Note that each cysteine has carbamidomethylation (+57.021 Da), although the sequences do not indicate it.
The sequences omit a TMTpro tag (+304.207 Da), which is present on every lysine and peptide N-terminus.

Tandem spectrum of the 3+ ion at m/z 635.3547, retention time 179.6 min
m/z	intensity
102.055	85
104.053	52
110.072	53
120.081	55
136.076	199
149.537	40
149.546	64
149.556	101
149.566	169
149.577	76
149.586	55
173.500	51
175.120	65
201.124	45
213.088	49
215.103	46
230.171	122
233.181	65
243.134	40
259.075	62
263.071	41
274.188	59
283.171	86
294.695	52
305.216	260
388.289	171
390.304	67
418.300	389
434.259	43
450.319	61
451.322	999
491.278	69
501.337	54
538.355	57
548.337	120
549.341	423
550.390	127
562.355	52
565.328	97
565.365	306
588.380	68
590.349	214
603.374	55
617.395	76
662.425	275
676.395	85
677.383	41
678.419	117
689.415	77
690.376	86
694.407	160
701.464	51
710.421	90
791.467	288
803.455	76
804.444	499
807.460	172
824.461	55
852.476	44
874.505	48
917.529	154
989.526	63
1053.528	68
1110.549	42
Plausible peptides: {"EGVVDIYNCVK": "high, 99%"}
Calculated mass: 1903.0370 Da | Precursor mass error: +2.7 ppm | Matched intensity: 37% | Bond coverage: 10 of 10 | Observed mass: 1903.042 Da | Residues whose order the peaks leave open: none
Identified fragments: y1 at 451.322 | y2 at 550.390 | y3 at 710.421 | y4 at 824.461 | b1 at 434.259 | b2 at 491.278 | b3 at 590.349 | b4 at 689.415 | b5 at 804.444 | b6 at 917.529 | a3 at 562.355 | immonium E at 102.055 | immonium Y at 136.076 | whole tag at 305.216
Looks chimeric with: LM(ox)IEMDGTENK (3+), giving y2 at 565.365 | b3 at 678.419 | y3 at 694.407 | b4 at 807.460 | y5 at 852.476 | b6 at 1053.528 | b7 at 1110.549

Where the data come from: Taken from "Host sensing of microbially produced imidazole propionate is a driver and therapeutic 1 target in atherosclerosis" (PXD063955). The sample was obtained from Mus musculus. Proteins were proteolysed with trypsin. Peptides were fragmented with HCD and the spectra were recorded on Orbitrap Fusion.